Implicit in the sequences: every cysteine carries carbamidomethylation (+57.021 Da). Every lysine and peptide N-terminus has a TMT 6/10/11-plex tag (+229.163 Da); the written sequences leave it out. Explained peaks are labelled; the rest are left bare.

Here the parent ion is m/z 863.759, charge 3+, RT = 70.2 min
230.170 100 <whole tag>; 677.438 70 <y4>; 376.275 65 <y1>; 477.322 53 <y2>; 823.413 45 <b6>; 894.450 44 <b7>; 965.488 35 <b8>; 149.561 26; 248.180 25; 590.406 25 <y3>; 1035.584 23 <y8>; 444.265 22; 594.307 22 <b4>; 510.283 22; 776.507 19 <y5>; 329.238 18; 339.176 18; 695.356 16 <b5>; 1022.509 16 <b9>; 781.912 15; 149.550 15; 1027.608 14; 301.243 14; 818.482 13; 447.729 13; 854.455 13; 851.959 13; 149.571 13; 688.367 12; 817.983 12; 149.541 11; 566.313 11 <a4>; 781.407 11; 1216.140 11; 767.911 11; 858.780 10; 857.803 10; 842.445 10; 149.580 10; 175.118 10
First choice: GGSYTQAAGSDSDQGSDVSLTK
Certainty: near certain
Other possibilities: none found
Mods: only the fixed ones
Chemical formula: C101[13C]8H175N27[15N]2O43
Monoisotopic mass: 2588.2608 Da
Matched intensity: 59%
Bond coverage: 12 of 21
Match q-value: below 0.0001
Order not fixed by the main ion series: G1-Y4, S10-Q14, G15-D17

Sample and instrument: Organism: Sus scrofa domesticus. The sample: strain: Large White; material: myocardial tissue. Digestion of the proteins employed trypsin. The instrument was Orbitrap Fusion, and the fragmentation method was HCD.